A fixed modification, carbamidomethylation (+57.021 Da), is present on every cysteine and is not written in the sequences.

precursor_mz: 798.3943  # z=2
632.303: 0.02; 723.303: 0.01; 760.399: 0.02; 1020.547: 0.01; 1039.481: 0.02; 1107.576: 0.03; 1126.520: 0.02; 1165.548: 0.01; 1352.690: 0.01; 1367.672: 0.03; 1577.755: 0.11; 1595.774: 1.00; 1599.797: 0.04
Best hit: EVMESFIKAENNGK, fairly high
Mods: none
Chemical formula: C68H110N18O24S
Calculated mass: 1594.7661 Da
Share of listed intensity explained: 84%
Backbone bonds with an ion: 6 of 13
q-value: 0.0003
Protein's organism: Escherichia coli
Fragment annotation: y6+ at 632.303, b6+ at 723.303, y7+ at 760.399, y9+ at 1020.547, y10+ at 1107.576, y12+ at 1367.672, precursor+ at 1595.774

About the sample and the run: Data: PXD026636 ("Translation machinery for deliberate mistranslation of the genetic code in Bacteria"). Derived from Escherichia coli. Recorded for this sample: material: affinity-purified GFP-mCherry reporter protein; extract: trypsin and chymotrypsin digest. Cleaved with trypsin. MS instrument: timsTOF Pro.